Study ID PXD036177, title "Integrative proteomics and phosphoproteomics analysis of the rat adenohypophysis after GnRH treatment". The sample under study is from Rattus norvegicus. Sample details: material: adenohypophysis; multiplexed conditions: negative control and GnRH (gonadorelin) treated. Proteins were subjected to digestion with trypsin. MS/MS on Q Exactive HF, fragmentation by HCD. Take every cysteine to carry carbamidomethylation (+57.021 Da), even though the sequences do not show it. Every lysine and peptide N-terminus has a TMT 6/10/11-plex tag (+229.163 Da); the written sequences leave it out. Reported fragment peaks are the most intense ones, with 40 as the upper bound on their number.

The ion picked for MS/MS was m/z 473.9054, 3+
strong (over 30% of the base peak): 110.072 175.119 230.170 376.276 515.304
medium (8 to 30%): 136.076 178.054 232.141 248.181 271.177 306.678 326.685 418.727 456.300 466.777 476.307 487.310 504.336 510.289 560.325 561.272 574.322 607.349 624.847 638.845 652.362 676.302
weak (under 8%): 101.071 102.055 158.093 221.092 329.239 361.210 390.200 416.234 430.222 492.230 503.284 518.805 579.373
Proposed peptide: VFMHDNSQGR [high]
Mods: only the fixed ones
Error: +1.1 ppm
Explained intensity: 44%
Cleavages seen: 7 of 9
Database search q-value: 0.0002
Measured neutral mass: 1418.694 Da
Matched peaks:
Q immonium 101.071
H immonium 110.072
y_1-NH3 158.093
y_1 175.119
intact tag 230.170
y_2 232.141
b_1 329.239
b_5²⁺ 430.222
b_2 476.307
y_5 561.272
b_3 607.349
y_6 676.302